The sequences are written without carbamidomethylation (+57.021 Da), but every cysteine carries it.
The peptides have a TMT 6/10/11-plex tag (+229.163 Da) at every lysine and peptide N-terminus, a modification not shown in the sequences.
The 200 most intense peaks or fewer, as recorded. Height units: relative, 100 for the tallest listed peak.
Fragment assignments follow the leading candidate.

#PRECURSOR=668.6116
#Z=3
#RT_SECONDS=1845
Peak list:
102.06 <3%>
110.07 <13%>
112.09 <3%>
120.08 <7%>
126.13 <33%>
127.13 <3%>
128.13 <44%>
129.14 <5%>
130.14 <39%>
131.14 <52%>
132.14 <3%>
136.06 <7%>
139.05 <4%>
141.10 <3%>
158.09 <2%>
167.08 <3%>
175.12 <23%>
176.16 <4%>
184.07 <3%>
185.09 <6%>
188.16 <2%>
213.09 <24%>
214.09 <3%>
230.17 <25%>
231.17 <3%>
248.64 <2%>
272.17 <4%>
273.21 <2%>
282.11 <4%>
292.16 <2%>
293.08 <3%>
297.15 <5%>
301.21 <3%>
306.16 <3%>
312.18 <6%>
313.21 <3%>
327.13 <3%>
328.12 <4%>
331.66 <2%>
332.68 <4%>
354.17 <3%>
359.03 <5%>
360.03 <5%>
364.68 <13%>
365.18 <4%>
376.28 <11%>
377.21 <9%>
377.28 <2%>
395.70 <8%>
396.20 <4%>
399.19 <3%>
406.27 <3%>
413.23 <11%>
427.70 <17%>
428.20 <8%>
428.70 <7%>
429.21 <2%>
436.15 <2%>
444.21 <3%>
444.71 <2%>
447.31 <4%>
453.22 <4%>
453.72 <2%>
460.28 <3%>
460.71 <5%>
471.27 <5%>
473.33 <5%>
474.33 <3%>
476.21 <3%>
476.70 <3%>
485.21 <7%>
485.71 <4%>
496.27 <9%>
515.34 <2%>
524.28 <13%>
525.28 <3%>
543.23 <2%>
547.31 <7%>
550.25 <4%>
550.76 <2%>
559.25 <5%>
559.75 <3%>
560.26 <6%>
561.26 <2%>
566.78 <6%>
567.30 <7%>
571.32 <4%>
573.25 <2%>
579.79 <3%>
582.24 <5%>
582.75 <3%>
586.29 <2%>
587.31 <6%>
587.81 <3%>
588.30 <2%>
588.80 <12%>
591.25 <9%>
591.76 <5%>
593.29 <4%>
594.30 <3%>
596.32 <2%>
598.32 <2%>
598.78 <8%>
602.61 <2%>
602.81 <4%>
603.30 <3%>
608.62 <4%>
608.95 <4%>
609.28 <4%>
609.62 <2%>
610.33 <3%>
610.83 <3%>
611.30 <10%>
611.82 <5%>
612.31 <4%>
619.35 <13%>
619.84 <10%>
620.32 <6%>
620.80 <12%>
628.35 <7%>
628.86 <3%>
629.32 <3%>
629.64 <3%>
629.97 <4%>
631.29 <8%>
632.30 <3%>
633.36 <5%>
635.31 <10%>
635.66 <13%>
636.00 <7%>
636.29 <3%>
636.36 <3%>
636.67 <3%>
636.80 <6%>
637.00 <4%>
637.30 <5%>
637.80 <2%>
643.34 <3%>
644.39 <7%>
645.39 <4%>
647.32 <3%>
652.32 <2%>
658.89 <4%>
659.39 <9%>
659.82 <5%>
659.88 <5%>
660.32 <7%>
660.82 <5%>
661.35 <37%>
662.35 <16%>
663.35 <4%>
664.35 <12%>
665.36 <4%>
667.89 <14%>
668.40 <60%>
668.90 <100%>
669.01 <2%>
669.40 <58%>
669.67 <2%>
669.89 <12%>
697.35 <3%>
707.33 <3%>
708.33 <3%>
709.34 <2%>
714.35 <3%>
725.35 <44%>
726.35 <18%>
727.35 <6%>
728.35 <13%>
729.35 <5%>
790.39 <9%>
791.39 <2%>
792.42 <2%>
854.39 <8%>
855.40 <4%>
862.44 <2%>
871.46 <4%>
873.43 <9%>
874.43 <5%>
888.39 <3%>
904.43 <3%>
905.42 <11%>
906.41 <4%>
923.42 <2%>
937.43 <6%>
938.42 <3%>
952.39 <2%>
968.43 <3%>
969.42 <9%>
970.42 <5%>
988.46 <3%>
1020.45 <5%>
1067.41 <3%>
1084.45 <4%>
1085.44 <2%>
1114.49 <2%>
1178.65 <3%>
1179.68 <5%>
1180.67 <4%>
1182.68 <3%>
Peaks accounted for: -
Top hit: no reliable match
Observed mass: 2002.813 Da

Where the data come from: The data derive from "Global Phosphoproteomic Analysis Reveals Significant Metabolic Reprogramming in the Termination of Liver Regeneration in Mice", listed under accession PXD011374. Organism(s): Mus musculus. The sample: material: liver; extract: phosphopeptides (IMAC enrichment). The peptides come from proteins digested with trypsin. Setup: Q Exactive Plus, HCD.